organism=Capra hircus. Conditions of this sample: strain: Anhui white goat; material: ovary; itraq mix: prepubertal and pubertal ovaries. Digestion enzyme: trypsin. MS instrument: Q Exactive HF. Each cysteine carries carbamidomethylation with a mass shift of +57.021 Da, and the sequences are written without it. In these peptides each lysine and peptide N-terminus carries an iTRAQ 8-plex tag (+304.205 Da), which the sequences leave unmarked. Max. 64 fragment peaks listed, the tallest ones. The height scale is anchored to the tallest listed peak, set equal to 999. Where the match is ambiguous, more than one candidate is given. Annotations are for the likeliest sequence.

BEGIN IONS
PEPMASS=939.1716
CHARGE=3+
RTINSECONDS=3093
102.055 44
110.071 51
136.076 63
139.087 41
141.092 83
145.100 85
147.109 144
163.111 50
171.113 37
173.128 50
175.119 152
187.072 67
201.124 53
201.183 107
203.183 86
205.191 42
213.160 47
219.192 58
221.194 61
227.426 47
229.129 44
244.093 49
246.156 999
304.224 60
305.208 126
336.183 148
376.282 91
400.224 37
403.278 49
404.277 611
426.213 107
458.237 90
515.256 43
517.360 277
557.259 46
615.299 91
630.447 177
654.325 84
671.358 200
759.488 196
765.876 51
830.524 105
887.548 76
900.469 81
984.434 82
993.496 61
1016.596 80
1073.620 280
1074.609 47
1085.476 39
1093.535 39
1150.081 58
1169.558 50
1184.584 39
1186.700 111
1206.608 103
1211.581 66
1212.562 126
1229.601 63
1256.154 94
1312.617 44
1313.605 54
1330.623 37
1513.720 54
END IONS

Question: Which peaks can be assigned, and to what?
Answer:
175.119  y1+ +R
246.156  y2+ +A
458.237  y4+ +PD
671.358  y6+ +GR
336.183  y6++
1229.601  y12+
615.299  y12++
1330.623  y13+ +T
765.876  y15++ +TV
900.469  y18++ +GLV
993.496  y20++ +GE
1093.535  y22++ +EA
1150.081  y23++ +L
1206.608  y24++ +L
404.277  b1+ +V
517.360  b2+ +L
630.447  b3+ +L
759.488  b4+ +E
830.524  b5+ +A
887.548  b6+ +G
1016.596  b7+ +E
1073.620  b8+ +G
1186.700  b9+ +L
229.129  y2-NH3+
654.325  y6-NH3+
1211.581  y12-H2O+
1212.562  y12-NH3+
1312.617  y13-H2O+
1313.605  y13-NH3+
1513.720  y15-NH3+
376.282  a1+
171.113  internal-GL
173.128  internal-VT-CO
187.072  internal-GE
201.124  internal-VT
213.160  internal-LV
244.093  internal-GEG
426.213  internal-DGRP
102.055  imm. E

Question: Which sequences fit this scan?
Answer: VLLEAGEGLVTVTPTTGSDGRPDAR (0.99)

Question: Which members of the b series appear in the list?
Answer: b1, b2, b3, b4, b5, b6, b7, b8 and b9.

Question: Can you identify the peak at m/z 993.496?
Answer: Peak at m/z 993.496, assigned y20++: the last 20 residues (GEGLVTVTPTTGSDGRPDAR), charge 2+.

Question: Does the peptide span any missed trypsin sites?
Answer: None present.